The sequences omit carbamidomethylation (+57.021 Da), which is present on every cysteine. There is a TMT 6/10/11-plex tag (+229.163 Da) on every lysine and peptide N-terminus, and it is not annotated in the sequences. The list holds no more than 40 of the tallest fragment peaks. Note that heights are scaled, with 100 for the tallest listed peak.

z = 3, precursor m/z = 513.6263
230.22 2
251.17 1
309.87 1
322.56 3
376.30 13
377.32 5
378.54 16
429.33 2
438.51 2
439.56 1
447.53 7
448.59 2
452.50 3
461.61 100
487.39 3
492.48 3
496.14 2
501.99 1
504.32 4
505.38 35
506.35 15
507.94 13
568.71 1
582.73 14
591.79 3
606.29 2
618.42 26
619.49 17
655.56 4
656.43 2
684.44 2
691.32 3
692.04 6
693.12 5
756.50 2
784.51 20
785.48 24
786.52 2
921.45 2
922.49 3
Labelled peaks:
y(1) +K	376.30
y(2) +E	505.38
y(3) +L	618.42
y(4)^2+ +H	378.54
b(2) +VY	492.48
b(3) +Y	655.56
b(4) +E	784.51
b(5)^2+ +H	461.61
b(7)^2+ +LE	582.73
y(2)-H2O	487.39
precursor-H2O^3+	507.94
y(1) isotope	377.32
y(2) isotope	506.35
b(3) isotope	656.43
Suggested sequence: VYYEHLEK
Posterior probability: 99%
PTMs: only the fixed ones; Molecular formula: C67[13C]8H113N13[15N]2O19; Calculated monoisotopic mass: 1537.8546 Da; Share of listed intensity explained: 72%; Bonds covered: 6 of 7; From protein: Small subunit processome component 20 homolog (UTP20, O75691); Location: 758-765; Observed mass: 1537.857 Da; Stretches of unproven order: V1-Y2

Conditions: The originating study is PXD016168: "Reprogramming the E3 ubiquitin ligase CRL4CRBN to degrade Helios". Sampled organism(s): Homo sapiens. Conditions of this sample: run type: fraction series; strain: Jurkat; material: cells; health: T-cell acute lymphoblastic leukemia cell line; time: 4 hours; tmt channels: vehicle (DMSO) x3, ALV1 1 µM, ALV2 1 µM; fraction: 8. Digestion was done with trypsin. Instrument used: Orbitrap Fusion Lumos. Fragmentation used: CID. Low-resolution MS/MS; allow 0.5 m/z on fragment masses.